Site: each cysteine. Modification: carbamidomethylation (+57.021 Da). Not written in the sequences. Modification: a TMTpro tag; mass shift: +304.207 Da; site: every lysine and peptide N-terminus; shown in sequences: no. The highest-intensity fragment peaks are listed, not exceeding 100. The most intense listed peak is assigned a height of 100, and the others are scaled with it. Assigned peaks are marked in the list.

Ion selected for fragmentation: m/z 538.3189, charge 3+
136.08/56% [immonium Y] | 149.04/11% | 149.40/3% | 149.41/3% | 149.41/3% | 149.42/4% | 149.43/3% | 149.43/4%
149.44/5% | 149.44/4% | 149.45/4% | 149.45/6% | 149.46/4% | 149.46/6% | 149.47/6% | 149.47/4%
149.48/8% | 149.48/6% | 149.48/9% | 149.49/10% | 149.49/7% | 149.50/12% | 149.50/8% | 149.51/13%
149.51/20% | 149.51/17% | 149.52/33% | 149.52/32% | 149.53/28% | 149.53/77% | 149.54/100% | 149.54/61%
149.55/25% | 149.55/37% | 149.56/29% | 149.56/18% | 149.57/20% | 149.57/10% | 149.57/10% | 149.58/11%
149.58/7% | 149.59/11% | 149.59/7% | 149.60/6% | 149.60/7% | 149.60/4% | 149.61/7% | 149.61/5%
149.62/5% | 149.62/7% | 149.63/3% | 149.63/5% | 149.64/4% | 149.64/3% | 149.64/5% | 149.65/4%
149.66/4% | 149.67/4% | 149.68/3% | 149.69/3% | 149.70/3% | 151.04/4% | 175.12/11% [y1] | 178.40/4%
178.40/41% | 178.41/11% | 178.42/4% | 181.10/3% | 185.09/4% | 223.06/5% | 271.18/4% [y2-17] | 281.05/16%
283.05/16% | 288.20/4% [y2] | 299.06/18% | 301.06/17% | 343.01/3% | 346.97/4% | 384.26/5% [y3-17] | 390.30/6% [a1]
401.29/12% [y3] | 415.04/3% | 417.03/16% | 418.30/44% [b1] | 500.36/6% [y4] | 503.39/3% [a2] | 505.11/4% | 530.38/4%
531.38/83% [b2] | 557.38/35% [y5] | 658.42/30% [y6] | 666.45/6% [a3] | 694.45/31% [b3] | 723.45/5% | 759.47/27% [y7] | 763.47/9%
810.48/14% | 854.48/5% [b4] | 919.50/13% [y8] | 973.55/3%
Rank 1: LLYCTTGVLLR
Reliability: 99%
Explained intensity: 28%
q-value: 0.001
Order taken from the database: none

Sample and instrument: Sample origin: Homo sapiens. Proteins were digested with trypsin. The fragmentation method was HCD, and the measurements were made on Orbitrap Fusion Lumos.